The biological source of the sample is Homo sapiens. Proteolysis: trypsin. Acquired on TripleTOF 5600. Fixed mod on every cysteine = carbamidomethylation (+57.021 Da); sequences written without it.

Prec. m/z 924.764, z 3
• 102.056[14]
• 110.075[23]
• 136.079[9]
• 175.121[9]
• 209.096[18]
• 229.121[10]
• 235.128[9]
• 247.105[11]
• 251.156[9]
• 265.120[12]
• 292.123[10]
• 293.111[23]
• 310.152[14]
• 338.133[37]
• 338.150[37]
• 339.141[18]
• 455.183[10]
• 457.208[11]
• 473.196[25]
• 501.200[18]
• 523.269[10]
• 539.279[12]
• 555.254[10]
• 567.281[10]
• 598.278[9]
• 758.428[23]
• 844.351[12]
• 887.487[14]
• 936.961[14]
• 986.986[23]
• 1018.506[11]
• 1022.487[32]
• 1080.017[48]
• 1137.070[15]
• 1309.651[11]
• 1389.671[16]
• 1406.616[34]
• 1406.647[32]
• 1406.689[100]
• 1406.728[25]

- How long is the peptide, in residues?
  It contains 24 residues.

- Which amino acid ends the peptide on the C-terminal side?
  That is arginine (R).

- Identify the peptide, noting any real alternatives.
  (pyro)-QPEYLDATGGTLHPYQMEGLNWLR
Estimated probability: 0.99

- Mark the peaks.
  175.121 is y1, 758.428 is y6, 887.487 is y7, 1018.506 is y8, 1309.651 is y10, 1406.689 is y11, 986.986 is y17^2, 1022.487 is y18^2, 1080.017 is y19^2, 209.096 is b2, 338.133 is b3, 501.200 is b4, 1389.671 is y11-NH3, 265.120 is internal EY-CO, 293.111 is internal EY, 102.056 is Imm-E